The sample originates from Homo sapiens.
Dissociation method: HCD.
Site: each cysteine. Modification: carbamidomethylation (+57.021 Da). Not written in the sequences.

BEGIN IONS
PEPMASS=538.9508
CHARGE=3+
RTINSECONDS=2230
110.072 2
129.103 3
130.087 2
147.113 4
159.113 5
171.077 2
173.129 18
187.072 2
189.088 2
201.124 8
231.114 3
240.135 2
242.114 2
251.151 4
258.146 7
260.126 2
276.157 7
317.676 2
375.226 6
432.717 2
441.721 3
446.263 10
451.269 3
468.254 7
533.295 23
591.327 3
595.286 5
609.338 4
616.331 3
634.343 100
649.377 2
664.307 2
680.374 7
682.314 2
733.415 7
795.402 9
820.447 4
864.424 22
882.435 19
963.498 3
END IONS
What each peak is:
- 147.11: y1 +K
- 276.16: y2 +Q(deam)
- 375.23: y3 +V
- 446.26: y4 +A
- 533.30: y5 +S
- 634.34: y6 +T
- 317.68: y6++
- 733.42: y7 +V
- 820.45: y8 +S
- 201.12: b2 +SI
- 451.27: b4 +LH
- 609.34: b6 +SA
- 680.37: b7 +A
- 795.40: b8 +D
- 882.44: b9 +S
- 441.72: b9++
- 129.10: y1-H2O
- 130.09: y1-NH3
- 258.15: y5-H2O++
- 616.33: y6-H2O
- 591.33: b6-H2O
- 864.42: b9-H2O
- 432.72: b9-H2O++
- 963.50: b10-H2O
- 173.13: a2
- 171.08: internal TS-H2O
- 187.07: internal AD
- 189.09: internal TS
- 242.11: internal TSA-H2O
- 251.15: internal LH
- 260.13: internal TSA
- 110.07: H immonium
Candidate: SILHSAADSVTSAVQ(deam)K (prob. 99%)
Mods: deamidation on Q15; Calculated monoisotopic mass: 1613.8261 Da; Precursor error: +2.8 ppm; Cleavages seen: 12 of 15; From protein: Syntaxin-binding protein 6 (STXBP6, Q8NFX7)